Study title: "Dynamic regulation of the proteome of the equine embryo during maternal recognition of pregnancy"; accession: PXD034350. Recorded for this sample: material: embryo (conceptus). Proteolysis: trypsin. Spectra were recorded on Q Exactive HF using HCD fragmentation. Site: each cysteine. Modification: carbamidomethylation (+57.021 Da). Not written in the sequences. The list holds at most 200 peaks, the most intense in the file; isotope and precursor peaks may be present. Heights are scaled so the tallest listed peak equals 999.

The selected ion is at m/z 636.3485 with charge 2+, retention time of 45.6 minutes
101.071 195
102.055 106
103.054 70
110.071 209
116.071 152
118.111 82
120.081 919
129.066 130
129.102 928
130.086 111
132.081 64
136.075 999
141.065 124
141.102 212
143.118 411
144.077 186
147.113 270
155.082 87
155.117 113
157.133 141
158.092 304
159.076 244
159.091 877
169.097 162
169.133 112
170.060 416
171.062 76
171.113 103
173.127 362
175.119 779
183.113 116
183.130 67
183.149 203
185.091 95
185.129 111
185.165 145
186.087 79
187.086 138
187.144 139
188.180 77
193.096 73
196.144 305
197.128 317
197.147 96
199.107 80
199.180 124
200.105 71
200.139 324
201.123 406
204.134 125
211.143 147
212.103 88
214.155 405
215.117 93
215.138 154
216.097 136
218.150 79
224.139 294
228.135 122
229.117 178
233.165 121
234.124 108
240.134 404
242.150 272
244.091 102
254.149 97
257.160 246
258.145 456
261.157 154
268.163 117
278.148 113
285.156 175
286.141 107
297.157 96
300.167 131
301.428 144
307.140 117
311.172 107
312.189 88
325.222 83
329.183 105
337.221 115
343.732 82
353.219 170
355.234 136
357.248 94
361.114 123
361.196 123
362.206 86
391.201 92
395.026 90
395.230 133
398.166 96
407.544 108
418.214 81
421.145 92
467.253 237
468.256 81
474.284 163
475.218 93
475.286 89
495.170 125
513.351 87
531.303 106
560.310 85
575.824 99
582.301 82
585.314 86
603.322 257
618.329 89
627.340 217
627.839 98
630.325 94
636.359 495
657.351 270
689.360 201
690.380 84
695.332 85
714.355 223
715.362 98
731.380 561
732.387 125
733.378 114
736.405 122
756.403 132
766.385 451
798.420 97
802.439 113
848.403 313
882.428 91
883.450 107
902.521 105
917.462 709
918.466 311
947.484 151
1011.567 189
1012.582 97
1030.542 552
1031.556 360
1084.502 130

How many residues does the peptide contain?
The peptide is 9 residues long.

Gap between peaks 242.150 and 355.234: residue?
The difference is 113.084, which corresponds to leucine or isoleucine (L/I), residue mass 113.084.

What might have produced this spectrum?
1) QLLWQELWR, 0.99

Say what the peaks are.
175.12 -> y1, 361.20 -> y2, 474.28 -> y3, 603.32 -> y4, 731.38 -> y5, 917.46 -> y6, 1030.54 -> y7, 242.15 -> b2, 355.23 -> b3, 798.42 -> b6, 158.09 -> y1-NH3, 585.31 -> y4-H2O, 714.36 -> y5-NH3, 224.14 -> b2-H2O, 337.22 -> b3-H2O, 101.07 -> a1, 214.16 -> a2, 627.34 -> precursor-H2O^2+, 102.06 -> imm. E, 159.09 -> imm. W, 475.29 -> y3 iso1, 627.84 -> precursor-H2O^2+ iso1, 715.36 -> y5-NH3 iso1, 732.39 -> y5 iso1, 918.47 -> y6 iso1

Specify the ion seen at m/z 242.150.
m/z 242.150, ion b2, the first 2 residues (QL), charge 1+.

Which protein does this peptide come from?
Proline dehydrogenase (PRODH, A0A9L0RYH2), residues 579 to 587.